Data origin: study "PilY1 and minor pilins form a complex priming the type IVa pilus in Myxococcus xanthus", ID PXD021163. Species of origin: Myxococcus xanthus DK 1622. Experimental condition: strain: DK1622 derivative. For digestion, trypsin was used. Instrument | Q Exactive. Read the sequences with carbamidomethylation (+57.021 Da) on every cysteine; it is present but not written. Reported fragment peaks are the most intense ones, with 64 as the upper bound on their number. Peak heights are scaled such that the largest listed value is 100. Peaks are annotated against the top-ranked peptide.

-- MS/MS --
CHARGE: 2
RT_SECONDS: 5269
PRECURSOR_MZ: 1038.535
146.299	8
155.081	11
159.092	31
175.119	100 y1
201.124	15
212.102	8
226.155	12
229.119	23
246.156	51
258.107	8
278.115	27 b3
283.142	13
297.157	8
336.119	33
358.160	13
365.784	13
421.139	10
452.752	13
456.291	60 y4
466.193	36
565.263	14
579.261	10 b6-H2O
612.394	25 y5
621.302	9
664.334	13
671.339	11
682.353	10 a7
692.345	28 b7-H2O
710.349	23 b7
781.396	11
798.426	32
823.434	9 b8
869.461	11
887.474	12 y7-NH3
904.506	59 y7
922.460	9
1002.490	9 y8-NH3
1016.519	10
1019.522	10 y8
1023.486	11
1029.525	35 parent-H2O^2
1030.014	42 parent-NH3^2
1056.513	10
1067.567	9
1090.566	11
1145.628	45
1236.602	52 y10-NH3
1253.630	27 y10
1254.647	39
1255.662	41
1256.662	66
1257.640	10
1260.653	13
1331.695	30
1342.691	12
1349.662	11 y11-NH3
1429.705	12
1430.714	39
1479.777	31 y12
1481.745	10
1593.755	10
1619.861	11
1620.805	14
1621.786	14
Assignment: GYGATFLIFSDYERPAIR
Certainty: confident
Chemical formula: C97H142N24O27
Theoretical neutral mass: 2075.0476 Da
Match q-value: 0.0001
Species: Myxococcus xanthus
Measured neutral mass: 2075.055 Da
Order not fixed by the main ion series: G1-G3, A4-F6, F9-S10, Y12-E13, P15-I17